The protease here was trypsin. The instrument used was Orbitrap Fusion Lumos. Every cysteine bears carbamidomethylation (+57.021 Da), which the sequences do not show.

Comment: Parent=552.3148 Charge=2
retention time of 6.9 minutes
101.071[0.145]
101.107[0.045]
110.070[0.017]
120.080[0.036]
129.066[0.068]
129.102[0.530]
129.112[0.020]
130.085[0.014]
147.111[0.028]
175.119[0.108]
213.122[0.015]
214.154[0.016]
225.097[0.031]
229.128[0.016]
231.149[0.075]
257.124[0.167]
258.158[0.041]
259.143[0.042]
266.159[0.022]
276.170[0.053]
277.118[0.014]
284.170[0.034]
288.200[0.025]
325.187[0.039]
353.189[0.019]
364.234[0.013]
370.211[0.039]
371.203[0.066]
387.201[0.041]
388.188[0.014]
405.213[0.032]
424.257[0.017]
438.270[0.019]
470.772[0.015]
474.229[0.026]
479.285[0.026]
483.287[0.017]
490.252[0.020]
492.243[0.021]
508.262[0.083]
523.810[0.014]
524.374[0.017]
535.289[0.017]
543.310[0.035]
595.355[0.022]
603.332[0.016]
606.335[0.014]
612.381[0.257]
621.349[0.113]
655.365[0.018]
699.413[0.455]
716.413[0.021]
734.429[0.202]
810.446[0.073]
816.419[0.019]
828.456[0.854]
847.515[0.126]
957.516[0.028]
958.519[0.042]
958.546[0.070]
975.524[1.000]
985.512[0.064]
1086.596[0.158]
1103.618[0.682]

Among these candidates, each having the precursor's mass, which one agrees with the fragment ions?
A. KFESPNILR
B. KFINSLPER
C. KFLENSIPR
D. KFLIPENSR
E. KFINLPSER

KFESPNILR, choice A. Count of matched b and y ions: 10 for A, 4 for B, 4 for C, 4 for D and 4 for E.

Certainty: 99%
Assignments:
101.11,a1
120.08,F immonium
129.11,R immonium
175.12,y1
258.16,b2-H2O
259.14,b2-NH3
276.17,b2
277.12,int(FE)
288.20,y2
325.19,int(PNI)
387.20,b3-H2O
388.19,b3-NH3
405.21,b3
438.27,int(PNIL)
474.23,b4-H2O
492.24,b4
543.31,p-H2O++
595.36,y5-NH3
612.38,y5
699.41,y6
810.45,y7-H2O
816.42,b7
828.46,y7
957.52,y8-H2O
975.52,y8
1103.62,p